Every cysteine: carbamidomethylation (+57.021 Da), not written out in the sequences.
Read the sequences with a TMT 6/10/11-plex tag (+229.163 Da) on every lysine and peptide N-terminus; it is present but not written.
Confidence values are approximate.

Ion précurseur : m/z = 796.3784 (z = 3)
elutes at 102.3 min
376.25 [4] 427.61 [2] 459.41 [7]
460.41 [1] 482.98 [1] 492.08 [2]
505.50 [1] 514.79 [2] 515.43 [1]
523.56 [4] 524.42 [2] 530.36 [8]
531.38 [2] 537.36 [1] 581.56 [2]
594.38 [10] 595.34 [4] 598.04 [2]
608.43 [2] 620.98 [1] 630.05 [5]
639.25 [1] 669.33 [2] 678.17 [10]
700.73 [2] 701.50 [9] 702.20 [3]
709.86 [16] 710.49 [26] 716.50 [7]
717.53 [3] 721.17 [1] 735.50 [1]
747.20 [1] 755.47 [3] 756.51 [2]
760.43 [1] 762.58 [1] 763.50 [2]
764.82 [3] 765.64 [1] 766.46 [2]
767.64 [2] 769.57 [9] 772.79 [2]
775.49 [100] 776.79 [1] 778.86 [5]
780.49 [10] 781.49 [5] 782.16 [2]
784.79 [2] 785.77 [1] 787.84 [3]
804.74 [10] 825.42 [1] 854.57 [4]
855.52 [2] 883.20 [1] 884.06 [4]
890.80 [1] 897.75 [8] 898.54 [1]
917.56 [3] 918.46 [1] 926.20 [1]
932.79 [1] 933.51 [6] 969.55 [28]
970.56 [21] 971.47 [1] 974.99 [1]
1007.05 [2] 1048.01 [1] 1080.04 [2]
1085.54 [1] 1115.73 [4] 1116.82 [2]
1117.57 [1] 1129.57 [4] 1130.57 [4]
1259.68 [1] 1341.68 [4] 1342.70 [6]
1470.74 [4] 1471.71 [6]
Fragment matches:
376.25,y1 +K
594.38,y3 +AM[Oxidation]
780.49,y4 +W
917.56,y5 +H
459.41,y5^2
630.05,y8^2 +PDE
709.86,y9^2 +C
608.43,b4
755.47,b5 +F
854.57,b6 +V
969.55,b7 +D
1129.57,b8 +C
1341.68,b10 +PD
1470.74,b11 +E
804.74,b12^2 +H
897.75,b13^2 +W
595.34,y3 M+1
781.49,y4 M+1
855.52,b6 M+1
918.46,y5 M+1
970.56,b7 M+1
Plausible peptides:
1) SGYAFVDCPDEHWAM[Oxidation]K (almost certain)
Formula: C101[13C]8H157N23[15N]2O31S2; Monoisotopic mass: 2386.1128 Da; Precursor error: +0.2 ppm; Bonds covered: 10 of 15; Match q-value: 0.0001; From protein: Insulin-like growth factor 2 mRNA-binding protein 1 (IGF2BP1, Q9NZI8); Residues: 37-52; Precursor neutral mass: 2386.113 Da; Order not fixed by the main ion series: S1-A4, P9-D10, A14-M15

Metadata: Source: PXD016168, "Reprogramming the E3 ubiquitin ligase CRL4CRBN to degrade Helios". The sample under study is from Homo sapiens. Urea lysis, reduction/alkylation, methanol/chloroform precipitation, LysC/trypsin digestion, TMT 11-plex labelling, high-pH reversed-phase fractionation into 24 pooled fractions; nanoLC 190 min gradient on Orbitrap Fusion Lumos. Conditions of this sample: run type: fraction series; strain: Jurkat; material: cells; health: T-cell acute lymphoblastic leukemia cell line; time: 4 hours; tmt channels: vehicle (DMSO) x3, ALV1 1 µM, ALV2 1 µM; fraction: 14. Cleaved with trypsin. Acquisition details: instrument Orbitrap Fusion Lumos, fragmentation CID. Low-resolution MS/MS; allow 0.5 m/z on fragment masses.